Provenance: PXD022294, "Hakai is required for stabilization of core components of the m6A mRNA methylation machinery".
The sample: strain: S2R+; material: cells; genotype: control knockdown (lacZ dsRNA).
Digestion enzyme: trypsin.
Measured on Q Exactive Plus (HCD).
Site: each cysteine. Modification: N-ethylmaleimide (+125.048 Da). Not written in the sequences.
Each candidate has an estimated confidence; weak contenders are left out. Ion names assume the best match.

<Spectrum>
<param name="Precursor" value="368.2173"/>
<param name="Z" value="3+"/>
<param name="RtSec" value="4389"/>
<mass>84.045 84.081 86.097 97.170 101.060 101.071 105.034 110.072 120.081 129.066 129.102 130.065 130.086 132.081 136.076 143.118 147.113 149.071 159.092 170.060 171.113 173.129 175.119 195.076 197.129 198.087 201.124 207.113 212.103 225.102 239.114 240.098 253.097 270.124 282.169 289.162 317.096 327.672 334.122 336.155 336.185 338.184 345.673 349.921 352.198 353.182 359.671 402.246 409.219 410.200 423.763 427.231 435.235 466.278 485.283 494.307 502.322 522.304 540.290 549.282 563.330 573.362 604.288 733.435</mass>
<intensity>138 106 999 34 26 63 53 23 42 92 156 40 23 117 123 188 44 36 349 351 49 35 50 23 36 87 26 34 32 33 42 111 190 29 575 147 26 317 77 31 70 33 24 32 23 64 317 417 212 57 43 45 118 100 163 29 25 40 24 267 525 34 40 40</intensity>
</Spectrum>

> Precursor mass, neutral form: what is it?
1101.630 Da; that is (m/z − 1.00728) times 3.

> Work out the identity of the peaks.
* 147.113 = y1 +K
* 466.278 = y3 +YR
* 563.330 = y4 +P
* 282.169 = y4^2
* 733.435 = y6 +GI
* 423.763 = y7^2 +L
* 427.231 = b4
* 129.102 = y1-18
* 130.086 = y1-17
* 239.114 = b2-18
* 240.098 = b2-17
* 352.198 = b3-18
* 353.182 = b3-17
* 409.219 = b4-18
* 410.200 = b4-17
* 522.304 = b5-18
* 101.071 = a1
* 143.118 = LG-28 internal
* 171.113 = LG internal
* 84.045 = imm Q-17
* 84.081 = imm K-17
* 86.097 = imm L/I
* 136.076 = imm Y

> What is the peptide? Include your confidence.
QQLGIPYRK
Confidence: 0.99
Could also be: none

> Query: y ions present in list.
y1, y3, y4, y6 and y7.

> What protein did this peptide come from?
Intermembrane lipid transfer protein Vps13 (Vps13, A1Z713), residues 306 to 314.

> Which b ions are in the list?
b4.